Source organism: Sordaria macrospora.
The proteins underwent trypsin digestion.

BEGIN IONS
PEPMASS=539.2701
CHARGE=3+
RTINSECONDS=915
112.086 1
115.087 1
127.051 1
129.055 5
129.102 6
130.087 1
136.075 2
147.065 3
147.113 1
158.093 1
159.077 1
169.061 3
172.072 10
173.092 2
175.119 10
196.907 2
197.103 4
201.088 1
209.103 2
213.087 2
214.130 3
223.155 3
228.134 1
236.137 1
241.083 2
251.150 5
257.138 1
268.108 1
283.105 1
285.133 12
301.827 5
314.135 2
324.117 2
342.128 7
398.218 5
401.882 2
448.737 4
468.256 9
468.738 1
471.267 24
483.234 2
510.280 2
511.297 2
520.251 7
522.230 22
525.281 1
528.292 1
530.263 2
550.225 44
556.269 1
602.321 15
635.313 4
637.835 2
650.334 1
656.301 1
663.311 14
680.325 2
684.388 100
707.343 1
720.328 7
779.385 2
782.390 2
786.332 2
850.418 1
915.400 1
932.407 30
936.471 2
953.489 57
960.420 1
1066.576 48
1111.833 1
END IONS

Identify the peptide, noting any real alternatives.
[Gln->pyro-Glu]-QETAHLGPDGRPAQR
Estimated confidence: 99%

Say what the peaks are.
112.086 imm. R-NH3 | 158.093 y1-NH3 | 173.092 internal TA | 175.119 y1 | 209.103 internal AH | 213.087 a2 | 214.130 internal GR | 223.155 internal HL-CO | 236.137 y4++ | 241.083 b2 | 251.150 internal HL | 314.135 a3 | 324.117 b3-H2O | 342.128 b3 | 448.737 y8++ | 468.738 y9-NH3++ | 471.267 y4 | 522.230 a5 | 525.281 y10-NH3++ | 550.225 b5 | 602.321 y11++ | 635.313 a6 | 637.835 y12++ | 663.311 b6 | 684.388 y6 | 720.328 b7 | 782.390 y7-NH3 | 932.407 b9 | 936.471 y9-NH3 | 953.489 y9 | 1066.576 y10

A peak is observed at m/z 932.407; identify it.
The m/z 932.407 peak is b9, meaning the first 9 residues (QETAHLGPD), charge 1+.